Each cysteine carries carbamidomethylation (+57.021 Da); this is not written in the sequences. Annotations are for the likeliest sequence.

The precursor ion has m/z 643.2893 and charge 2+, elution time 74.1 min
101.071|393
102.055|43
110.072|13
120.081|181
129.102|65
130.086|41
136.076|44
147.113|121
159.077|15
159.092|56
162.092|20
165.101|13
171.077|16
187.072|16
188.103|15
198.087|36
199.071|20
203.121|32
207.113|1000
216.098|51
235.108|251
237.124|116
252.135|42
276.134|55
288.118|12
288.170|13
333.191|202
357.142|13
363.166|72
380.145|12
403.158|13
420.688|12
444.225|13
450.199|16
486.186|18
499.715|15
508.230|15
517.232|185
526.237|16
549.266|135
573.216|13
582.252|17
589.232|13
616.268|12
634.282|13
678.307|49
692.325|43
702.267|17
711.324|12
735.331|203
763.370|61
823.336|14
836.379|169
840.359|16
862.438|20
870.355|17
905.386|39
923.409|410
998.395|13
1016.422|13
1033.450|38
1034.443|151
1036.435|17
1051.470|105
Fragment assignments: y(1) (147.113), y(2) (333.191), y(4) (549.266), y(5) (678.307), y(6) (735.331), y(7) (836.379), y(8) (923.409), y(9) (1051.470), y(9)(2+) (526.237), b(2) (235.108), b(3) (363.166), b(4) (450.199), y(1)-18 (129.102), y(1)-17 (130.086), y(3)-18 (444.225), y(9)-18 (1033.450), y(9)-17 (1034.443), y(9)-18(2+) (517.232), a(2) (207.113), precursor-18(2+) (634.282), TG internal (159.077), GE internal (187.072), QS-28 internal (188.103), QS-18 internal (198.087), QS internal (216.098), FQ internal (276.134), TGE internal (288.118), SEW internal (403.158), Q immonium (101.071), E immonium (102.055), F immonium (120.081), W immonium (159.092)
Peptide matches:
  SFQSTGESEWK (confidence 99%)
Modified residues: none | Theoretical neutral mass: 1284.5622 Da | Measured neutral mass: 1284.564 Da | Residues the ladder does not order: S1-F2, S8-E9

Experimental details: This one is from Homo sapiens. Sample conditions: material: peripheral blood mononuclear cell nuclear extract; treatment: none (nuclear proteome); extract: nuclear extract, FASP digest; method: label-free, SAX fractionation; fraction: SAX pH 8. For these spectra the fragmentation method was HCD.